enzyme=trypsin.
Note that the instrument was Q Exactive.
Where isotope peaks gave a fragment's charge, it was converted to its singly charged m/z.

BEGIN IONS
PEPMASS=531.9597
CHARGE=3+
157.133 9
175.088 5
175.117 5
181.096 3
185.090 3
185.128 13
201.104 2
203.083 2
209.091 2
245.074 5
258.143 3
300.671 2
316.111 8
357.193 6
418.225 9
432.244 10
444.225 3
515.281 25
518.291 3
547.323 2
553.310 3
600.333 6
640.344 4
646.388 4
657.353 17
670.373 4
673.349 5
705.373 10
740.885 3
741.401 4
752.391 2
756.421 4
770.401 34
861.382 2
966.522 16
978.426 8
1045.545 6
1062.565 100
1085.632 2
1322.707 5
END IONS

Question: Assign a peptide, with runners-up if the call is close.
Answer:
- LASPMKPVPGTPPSSK (99%)

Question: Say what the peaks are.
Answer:
| m/z | ion |
|---|---|
| 1062.57 | b11-17 |
| 770.40 | y8 |
| 515.28 | y5 |
| 966.52 | y10 |
| 185.13 | b2 |
| 705.37 | y14^2 |
| 418.23 | y4 |
| 157.13 | a2 |
| 357.19 | PMK internal |
| 1322.71 | y13 |
| 673.35 | y7 |
| 258.14 | y5^2 |
| 185.09 | SP internal |
| 444.23 | SPMK internal |
| 553.31 | PMKPV internal |
| 740.89 | y15^2 |
| 201.10 | y4-17^2 |
| 752.39 | y8-18 |

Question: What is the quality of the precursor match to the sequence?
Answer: -1.5 ppm, based on a calculated m/z of 531.9605.

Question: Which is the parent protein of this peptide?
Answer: Mediator of RNA polymerase II transcription subunit 1 (MED1, Q15648), residues 1205 to 1220.

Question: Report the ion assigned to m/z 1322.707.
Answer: m/z 1322.707 is identified as y13, representing the last 13 residues (PMKPVPGTPPSSK), charge 1+.